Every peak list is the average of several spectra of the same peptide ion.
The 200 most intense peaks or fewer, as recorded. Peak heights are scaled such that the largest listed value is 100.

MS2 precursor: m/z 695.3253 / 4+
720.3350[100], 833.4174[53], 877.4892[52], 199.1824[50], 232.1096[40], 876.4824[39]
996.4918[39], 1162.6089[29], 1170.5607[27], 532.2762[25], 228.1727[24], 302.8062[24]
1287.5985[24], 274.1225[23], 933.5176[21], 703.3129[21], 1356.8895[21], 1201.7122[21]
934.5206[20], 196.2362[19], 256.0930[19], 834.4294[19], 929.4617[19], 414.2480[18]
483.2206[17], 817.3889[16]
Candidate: RLDYGDLYFQSSYHESWVLEDR
P(correct): 90%
Alternatives: none found
Mods: none | Elemental formula: C126H176N32O40 | Cleavages seen: 5 of 21 | Protein's organism: Escherichia coli | Order not fixed by the main ion series: R1-D6, F9-Y13, H14-V18, L19-R22
Ion assignments: {"532.2762": "y4", "703.3129": "b6-NH3", "720.3350": "b6", "833.4174": "b7", "834.4294": "b7+i", "996.4918": "b8", "1170.5607": "y9"}

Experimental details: Organism of origin: Escherichia coli. Fragmentation method: HCD.